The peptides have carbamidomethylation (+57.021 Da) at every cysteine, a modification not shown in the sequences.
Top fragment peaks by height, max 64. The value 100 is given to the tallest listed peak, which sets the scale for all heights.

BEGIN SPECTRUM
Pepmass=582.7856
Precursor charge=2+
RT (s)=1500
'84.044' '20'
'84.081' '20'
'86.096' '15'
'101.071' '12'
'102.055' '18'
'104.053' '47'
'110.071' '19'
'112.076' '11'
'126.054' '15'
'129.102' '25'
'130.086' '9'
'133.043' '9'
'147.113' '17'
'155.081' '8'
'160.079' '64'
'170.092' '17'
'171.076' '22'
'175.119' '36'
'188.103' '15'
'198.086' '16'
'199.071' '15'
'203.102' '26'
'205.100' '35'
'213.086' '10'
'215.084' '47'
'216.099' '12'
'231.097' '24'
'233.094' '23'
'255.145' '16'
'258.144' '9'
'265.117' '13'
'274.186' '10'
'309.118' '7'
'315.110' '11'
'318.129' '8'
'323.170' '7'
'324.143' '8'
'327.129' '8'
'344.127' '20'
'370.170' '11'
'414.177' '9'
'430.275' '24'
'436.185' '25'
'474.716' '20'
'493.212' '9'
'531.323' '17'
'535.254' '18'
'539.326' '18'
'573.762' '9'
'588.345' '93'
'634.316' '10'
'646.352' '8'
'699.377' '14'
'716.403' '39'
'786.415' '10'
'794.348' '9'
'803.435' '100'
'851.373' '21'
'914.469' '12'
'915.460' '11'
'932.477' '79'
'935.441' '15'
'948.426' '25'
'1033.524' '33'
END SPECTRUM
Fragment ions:
m/z 803.435: y8
m/z 588.345: y6
m/z 932.477: y9
m/z 104.053: imm. M
m/z 215.084: b2-H2O
m/z 716.403: y7
m/z 175.119: y1
m/z 205.100: a2
m/z 1033.524: y10
m/z 203.102: int TE-CO
m/z 430.275: y4
m/z 231.097: int TE
m/z 233.094: b2
m/z 84.044: imm. E-H2O
m/z 344.127: b3-H2O
m/z 102.055: imm. E
m/z 531.323: y5
m/z 198.086: int SQ-H2O
m/z 188.103: int SQ-CO
m/z 699.377: y7-NH3
m/z 914.469: y9-H2O
m/z 101.071: imm. Q
m/z 216.099: int SQ
m/z 213.086: int TE-H2O
m/z 274.186: y2
m/z 786.415: y8-NH3
m/z 258.144: int TGV
m/z 318.129: int TES
Possible sequences:
- MTESQGTGVVR | 0.99
Modified residues: none; Molecular formula: C46H81N15O18S; Intensity explained: 59%; Bonds covered: 9 of 10; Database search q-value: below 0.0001; Taxon: Mytilus edulis

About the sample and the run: Sample from Mytilus edulis. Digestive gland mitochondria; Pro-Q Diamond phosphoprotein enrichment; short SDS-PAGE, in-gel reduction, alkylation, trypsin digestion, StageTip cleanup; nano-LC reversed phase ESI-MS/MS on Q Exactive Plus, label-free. Conditions of this sample: material: digestive gland mitochondria; extract: phosphoprotein enrichment; treatment: hypoxia-reoxygenation (10 min anoxia, 15 min reoxygenation). The peptides come from proteins digested with trypsin.